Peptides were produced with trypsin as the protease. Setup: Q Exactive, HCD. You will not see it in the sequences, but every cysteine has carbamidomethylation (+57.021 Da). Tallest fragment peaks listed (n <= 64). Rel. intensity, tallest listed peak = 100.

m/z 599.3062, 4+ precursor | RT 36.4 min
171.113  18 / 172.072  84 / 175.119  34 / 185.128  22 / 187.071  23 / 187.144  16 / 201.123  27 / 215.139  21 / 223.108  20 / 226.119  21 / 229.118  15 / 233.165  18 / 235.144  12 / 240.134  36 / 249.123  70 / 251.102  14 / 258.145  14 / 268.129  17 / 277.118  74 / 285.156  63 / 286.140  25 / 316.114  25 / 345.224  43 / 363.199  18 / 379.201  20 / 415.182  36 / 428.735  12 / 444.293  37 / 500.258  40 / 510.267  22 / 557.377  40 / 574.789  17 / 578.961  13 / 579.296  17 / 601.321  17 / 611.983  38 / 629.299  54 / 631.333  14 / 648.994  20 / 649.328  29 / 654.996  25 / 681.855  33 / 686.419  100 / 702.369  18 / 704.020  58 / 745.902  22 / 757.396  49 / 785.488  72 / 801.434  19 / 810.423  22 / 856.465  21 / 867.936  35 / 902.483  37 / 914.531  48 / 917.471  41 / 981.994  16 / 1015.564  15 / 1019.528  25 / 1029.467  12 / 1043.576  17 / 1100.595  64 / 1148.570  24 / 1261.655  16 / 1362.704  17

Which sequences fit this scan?
NGIFEVDEKTIEYVKEHSTR
ID confidence: 0.99
Could also be: none in contention

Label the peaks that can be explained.
internal GI 171.113; b2 172.072; y1 175.119; internal TI-CO 187.144; internal EV-CO 201.123; internal TI 215.139; internal EV 229.118; internal EK-H2O 240.134; internal FE-CO 249.123; internal EK 258.145; b3-NH3 268.129; internal FE 277.118; b3 285.156; y3 363.199; y6(2+) 379.201; y7(2+) 428.735; y4 500.258; y8(2+) 510.267; y9(2+) 574.789; y14(3+) 578.961; y14(3+) M+1 579.296; y15(3+) 611.983; y5 629.299; y10(2+) 631.333; y16(3+) 654.996; y11(2+) 681.855; y17(3+) 704.020; y12(2+) 745.902; y6 757.396; y13(2+) 810.423; y7 856.465; y14(2+) 867.936; y15(2+) 917.471; y16(2+) 981.994; y8 1019.528; y9 1148.570; y10 1261.655; y11 1362.704

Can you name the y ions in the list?
y1, y3, y4, y5, y6, y7, y8, y9, y10, y11, y12, y13, y14, y15, y16 and y17.

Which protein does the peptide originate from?
3-isopropylmalate dehydratase large subunit (leuC, A3DHI4, Acetivibrio thermocellus), residues 225 to 244.